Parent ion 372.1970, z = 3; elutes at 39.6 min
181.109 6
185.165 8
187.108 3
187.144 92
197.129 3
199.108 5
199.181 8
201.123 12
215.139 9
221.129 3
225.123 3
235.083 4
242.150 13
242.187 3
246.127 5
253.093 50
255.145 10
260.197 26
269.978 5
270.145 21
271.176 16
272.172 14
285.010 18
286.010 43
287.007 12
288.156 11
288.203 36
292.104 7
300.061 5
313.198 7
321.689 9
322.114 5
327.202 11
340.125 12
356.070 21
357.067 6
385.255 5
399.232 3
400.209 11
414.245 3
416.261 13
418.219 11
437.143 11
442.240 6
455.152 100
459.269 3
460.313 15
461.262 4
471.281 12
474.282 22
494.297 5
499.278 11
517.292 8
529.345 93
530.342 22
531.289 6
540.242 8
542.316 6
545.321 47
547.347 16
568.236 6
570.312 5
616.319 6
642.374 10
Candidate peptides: {"HDSDISSLLK": "secure"}
Chemical formula: C47H79N13O18
Calculated monoisotopic mass: 1113.5666 Da
Error: +2.3 ppm
Explained intensity: 38%
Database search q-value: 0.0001
Protein match: Histone H2A (LMXM_21_0920, E9AV77)
Position in protein: 91-100
Order taken from the database: H1-D2, L9-K10
Marked peaks:
ion	m/z
y2	260.197
y3++	187.144
y4	460.313
y5	547.347
b2	253.093
b3	340.125
b4	455.152
b5	568.236
y2-H2O	242.187
b2-H2O	235.083
b3-H2O	322.114
b4-H2O	437.143
a5	540.242
ISS-H2O internal	270.145
ISS internal	288.156
Apparently also in the isolation window: RWGVAC[Carbamidomethyl]LPR (3+), giving y2 272.172, y3 385.255, b3 400.209, b4 499.278, b5 570.312, y5 616.319

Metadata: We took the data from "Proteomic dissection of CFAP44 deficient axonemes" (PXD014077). Sample from Leishmania mexicana MHOM/GT/2001/U1103. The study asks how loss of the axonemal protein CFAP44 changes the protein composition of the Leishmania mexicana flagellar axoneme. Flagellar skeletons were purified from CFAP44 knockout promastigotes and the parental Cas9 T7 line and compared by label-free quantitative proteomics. Sample conditions: strain: MHOM/GT/2001/U1103 Cas9 T7; material: flagellar skeletons (axonemes) of promastigotes; genotype: parental (Cas9 T7); extract: detergent- and salt-insoluble flagellar skeleton fraction. The digestion used trypsin. Fragmentation by HCD; spectra measured on Q Exactive.